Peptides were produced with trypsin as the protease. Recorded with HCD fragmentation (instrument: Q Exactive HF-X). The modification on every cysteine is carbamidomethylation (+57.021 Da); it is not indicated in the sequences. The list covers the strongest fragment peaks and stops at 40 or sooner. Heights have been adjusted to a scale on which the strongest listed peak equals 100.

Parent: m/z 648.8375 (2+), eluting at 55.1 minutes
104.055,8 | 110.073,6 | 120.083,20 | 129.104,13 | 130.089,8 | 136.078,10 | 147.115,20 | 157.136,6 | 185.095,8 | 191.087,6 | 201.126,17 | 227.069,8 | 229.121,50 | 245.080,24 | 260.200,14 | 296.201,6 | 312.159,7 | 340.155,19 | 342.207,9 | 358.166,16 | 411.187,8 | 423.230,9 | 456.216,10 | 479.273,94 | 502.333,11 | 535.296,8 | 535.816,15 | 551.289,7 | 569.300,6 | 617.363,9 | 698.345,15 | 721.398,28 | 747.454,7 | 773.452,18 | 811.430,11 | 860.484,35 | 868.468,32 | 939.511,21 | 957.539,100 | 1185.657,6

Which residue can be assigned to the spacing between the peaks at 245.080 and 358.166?
A difference of 113.086 is observed; it matches leucine or isoleucine (L/I), residue mass 113.084.

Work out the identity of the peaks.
[(147.115, "y1 +K"), (423.230, "y3 +FE"), (551.289, "y4 +Q"), (721.398, "y6 +GL"), (868.468, "y7 +F"), (939.511, "y8 +A"), (245.080, "b2 +ED"), (358.166, "b3 +L"), (129.104, "y1-18"), (130.089, "y1-17"), (227.069, "b2-18"), (340.155, "b3-18"), (120.083, "F immonium")]

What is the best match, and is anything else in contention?
EDLAFGLQFEK (firm, 99%)

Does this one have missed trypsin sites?
It has none.